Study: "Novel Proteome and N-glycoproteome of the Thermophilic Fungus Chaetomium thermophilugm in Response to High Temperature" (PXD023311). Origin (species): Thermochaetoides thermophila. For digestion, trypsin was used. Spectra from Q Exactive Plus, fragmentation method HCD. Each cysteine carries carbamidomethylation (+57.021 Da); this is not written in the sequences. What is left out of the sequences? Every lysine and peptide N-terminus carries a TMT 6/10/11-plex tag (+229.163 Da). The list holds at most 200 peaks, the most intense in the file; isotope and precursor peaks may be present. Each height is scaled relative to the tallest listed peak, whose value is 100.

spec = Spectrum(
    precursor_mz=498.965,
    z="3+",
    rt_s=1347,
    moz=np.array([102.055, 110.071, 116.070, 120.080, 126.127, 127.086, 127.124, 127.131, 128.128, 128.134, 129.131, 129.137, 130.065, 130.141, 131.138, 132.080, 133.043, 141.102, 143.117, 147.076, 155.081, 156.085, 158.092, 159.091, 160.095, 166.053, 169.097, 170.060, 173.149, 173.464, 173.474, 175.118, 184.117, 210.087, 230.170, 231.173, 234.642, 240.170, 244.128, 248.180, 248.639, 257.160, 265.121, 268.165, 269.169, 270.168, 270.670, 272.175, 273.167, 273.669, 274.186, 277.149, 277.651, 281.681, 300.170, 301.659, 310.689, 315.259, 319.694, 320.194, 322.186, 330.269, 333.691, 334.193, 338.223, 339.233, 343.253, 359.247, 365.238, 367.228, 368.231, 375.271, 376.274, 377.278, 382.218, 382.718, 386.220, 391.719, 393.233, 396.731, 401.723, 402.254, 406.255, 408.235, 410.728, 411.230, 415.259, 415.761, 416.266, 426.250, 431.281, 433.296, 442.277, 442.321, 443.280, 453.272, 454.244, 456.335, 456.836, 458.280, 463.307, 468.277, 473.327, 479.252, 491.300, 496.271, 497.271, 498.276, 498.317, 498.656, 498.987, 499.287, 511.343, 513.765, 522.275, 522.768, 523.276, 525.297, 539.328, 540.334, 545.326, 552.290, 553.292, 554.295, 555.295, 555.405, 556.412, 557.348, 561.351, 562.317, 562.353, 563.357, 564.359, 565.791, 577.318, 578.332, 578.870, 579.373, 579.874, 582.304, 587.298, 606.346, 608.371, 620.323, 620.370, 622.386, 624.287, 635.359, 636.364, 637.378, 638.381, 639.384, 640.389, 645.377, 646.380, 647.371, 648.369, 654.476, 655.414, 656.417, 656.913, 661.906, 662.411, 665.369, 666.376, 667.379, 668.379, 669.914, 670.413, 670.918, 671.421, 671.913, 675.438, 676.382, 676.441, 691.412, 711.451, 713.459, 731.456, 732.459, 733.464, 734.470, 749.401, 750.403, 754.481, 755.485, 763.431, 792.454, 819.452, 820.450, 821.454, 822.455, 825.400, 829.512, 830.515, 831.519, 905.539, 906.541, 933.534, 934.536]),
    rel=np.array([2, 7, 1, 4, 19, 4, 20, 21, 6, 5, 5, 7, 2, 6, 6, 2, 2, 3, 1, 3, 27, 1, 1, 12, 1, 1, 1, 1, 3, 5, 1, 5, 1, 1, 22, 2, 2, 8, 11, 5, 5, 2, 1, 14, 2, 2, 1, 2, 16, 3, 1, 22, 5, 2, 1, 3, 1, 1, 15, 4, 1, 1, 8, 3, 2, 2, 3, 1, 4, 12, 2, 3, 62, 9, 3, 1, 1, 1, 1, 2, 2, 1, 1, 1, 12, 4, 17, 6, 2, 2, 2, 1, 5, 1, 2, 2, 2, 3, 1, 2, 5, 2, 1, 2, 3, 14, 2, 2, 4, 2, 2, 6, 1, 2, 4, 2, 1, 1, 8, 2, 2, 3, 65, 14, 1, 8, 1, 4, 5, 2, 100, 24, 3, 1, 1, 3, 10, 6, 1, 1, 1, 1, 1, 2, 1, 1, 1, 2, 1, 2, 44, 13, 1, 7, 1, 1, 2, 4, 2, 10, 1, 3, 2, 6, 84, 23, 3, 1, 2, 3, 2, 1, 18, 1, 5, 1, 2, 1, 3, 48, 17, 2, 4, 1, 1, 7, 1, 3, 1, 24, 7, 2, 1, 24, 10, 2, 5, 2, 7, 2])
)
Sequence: HEGLPGLWK (confident, 99%)
Elemental formula: C65[13C]8H113N15[15N]2O16
Theoretical neutral mass: 1493.8760 Da
Explained intensity: 75%
Protein match: Mitochondrial thiamine pyrophosphate carrier 1 (CTHT_0053070, G0SDU9)
Protein positions: 82-90
Measured neutral mass: 1493.873 Da
Fragment assignments: 376.274 = y1; 562.353 = y2; 281.681 = y2++; 675.438 = y3; 338.223 = y3++; 732.459 = y4; 829.512 = y5; 415.259 = y5++; 367.228 = b1; 184.117 = b1++; 496.271 = b2; 248.639 = b2++; 553.292 = b3; 277.149 = b3++; 666.376 = b4; 333.691 = b4++; 763.431 = b5; 382.218 = b5++; 820.450 = b6; 410.728 = b6++; 933.534 = b7; 359.247 = y1-NH3; 545.326 = y2-NH3; 273.167 = y2-NH3++; 648.369 = b4-H2O; 401.723 = b6-H2O++; 339.233 = a1; 468.277 = a2; 525.297 = a3; 638.381 = a4; 792.454 = a6; 905.539 = a7; 127.086 = internal-PG-CO; 155.081 = internal-PG; 268.165 = internal-GLP; 272.175 = internal-LW-CO; 300.170 = internal-LW; 454.244 = internal-PGLW; 102.055 = imm. E; 110.071 = imm. H; 159.091 = imm. W; 230.170 = whole tag; 126.127 = tag reporter; 127.124 = tag reporter; 127.131 = tag reporter; 128.128 = tag reporter; 128.134 = tag reporter; 129.131 = tag reporter; 129.137 = tag reporter; 130.141 = tag reporter; 131.138 = tag reporter; 156.085 = internal-PG M+1; 160.095 = imm. W M+1; 231.173 = whole tag M+1; 269.169 = internal-GLP M+1; 273.669 = y2-NH3++ M+1; 277.651 = b3++ M+1; 334.193 = b4++ M+1; 368.231 = b1 M+1; 377.278 = y1 M+1; 382.718 = b5++ M+1; 411.230 = b6++ M+1; 415.761 = y5++ M+1; 416.266 = y5++ M+2; 497.271 = b2 M+1; 554.295 = b3 M+1; 555.295 = b3 M+2; 563.357 = y2 M+1; 564.359 = y2 M+2; 639.384 = a4 M+1; 640.389 = a4 M+2; 667.379 = b4 M+1; 668.379 = b4 M+2; 676.441 = y3 M+1; 733.464 = y4 M+1; 734.470 = y4 M+2; 821.454 = b6 M+1; 822.455 = b6 M+2; 830.515 = y5 M+1; 831.519 = y5 M+2; 906.541 = a7 M+1; 934.536 = b7 M+1